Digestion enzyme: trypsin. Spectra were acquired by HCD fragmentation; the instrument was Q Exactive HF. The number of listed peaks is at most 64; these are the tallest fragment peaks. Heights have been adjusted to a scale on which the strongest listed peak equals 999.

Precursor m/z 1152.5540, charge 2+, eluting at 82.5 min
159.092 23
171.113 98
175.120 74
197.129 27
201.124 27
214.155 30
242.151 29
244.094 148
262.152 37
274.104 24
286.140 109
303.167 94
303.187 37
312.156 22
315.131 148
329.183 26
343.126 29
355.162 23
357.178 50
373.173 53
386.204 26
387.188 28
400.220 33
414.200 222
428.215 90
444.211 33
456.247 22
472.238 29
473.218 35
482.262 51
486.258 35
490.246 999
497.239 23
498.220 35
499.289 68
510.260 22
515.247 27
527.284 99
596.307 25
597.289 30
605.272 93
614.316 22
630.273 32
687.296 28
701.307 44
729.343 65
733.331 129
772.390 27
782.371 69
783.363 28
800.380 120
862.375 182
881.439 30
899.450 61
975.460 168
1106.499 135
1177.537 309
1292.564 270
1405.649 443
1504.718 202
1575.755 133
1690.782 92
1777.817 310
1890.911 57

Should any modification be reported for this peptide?
None to report.

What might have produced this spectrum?
VADQISDAVLDAMLEQDPMSR, firm

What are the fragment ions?
171.113 b2, 175.120 y1, 201.124 int IS, 214.155 int QI-CO, 242.151 int QI, 244.094 int DQ, 262.152 y2, 274.104 int SDA, 286.140 b3, 315.131 int ADQ, 329.183 int QIS, 357.178 int DQI, 373.173 int SDAV, 386.204 a4, 387.188 int ISDA, 414.200 b4, 428.215 int ADQI, 444.211 int DQIS, 472.238 y4-H2O, 473.218 y4-NH3, 490.246 y4, 499.289 a5, 510.260 b5-NH3, 527.284 b5, 596.307 b6-H2O, 597.289 b6-NH3, 605.272 y5, 614.316 b6, 729.343 b7, 733.331 y6, 772.390 a8, 782.371 b8-H2O, 800.380 b8, 862.375 y7, 881.439 b9-H2O, 899.450 b9, 975.460 y8, 1106.499 y9, 1177.537 y10, 1292.564 y11, 1405.649 y12, 1504.718 y13, 1575.755 y14, 1690.782 y15, 1777.817 y16, 1890.911 y17

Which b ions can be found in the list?
b2, b3, b4, b5, b6, b7, b8 and b9.

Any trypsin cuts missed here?
No site was missed.

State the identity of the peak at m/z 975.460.
Ion y8 is the peak at m/z 975.460: the last 8 residues (LEQDPMSR), charge 1+.